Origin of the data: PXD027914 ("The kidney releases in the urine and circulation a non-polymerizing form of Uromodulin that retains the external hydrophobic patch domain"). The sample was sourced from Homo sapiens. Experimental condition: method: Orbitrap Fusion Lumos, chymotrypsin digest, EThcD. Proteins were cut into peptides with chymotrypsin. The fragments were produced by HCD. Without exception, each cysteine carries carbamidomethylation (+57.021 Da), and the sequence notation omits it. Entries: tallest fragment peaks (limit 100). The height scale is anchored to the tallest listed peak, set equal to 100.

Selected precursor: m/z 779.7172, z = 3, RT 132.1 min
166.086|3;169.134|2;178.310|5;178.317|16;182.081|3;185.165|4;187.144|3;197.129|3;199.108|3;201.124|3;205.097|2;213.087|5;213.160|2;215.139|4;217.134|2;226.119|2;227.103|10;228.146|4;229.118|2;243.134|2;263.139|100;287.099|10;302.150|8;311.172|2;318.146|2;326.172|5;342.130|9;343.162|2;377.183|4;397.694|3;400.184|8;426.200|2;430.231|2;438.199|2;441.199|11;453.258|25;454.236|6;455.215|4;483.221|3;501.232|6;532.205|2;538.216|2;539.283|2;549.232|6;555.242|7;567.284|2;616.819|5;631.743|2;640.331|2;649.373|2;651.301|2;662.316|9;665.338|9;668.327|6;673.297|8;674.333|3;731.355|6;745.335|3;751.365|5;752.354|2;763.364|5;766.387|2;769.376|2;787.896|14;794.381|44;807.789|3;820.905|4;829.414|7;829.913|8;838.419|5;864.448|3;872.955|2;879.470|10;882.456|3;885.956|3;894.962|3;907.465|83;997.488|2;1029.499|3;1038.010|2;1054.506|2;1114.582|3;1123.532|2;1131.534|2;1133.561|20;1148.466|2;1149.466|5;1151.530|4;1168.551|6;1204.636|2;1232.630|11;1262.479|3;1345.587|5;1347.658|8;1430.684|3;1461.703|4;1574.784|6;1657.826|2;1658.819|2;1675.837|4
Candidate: RAPQPDELPEVDNLTLDGNPF (very strong, 99%)
Elemental formula: C102H157N27O36 | Intensity explained: 79% | From protein: Monocyte differentiation antigen CD14 (CD14, P08571) | Species: Homo sapiens | Cleavage: one end was not made by the enzyme | Order not shown by the fragments: R1-A2, P3-Q4, P5-D6, P9-E10, D17-G18
Annotated peaks:
166.09,y1
187.14,int LT-CO
197.13,int LT-H2O
199.11,int PE-CO
201.12,int EV-CO
213.09,int PD
215.14,int LT
226.12,int PQ
227.10,int PE
228.15,b2
229.12,int EV
243.13,int EL
263.14,y2
287.10,int DGN
326.17,int PEV
342.13,int PDE
343.16,int DNL
377.18,y3
397.69,b7 2+
400.18,int LDGN
438.20,int PQPD
441.20,int PEVD
453.26,b4
454.24,b8 2+
455.22,int PDEL
532.21,y5-NH3
549.23,y5
555.24,int PEVDN
567.28,b10 2+
616.82,b11 2+
662.32,y6
665.34,b6
668.33,int PEVDNL
674.33,b12 2+
731.36,b13 2+
763.36,y7
766.39,a7
787.90,b14 2+
794.38,b7
829.41,b15-H2O 2+
829.91,b15-NH3 2+
838.42,b15 2+
879.47,a8
885.96,b16-H2O 2+
894.96,b16 2+
907.47,b8
1029.50,b19-NH3 2+
1038.01,b19 2+
1133.56,b10
1204.64,a11
1232.63,b11
1347.66,b12
1430.68,y13
1461.70,b13
1574.78,b14
1657.83,b15-H2O
1658.82,b15-NH3
1675.84,b15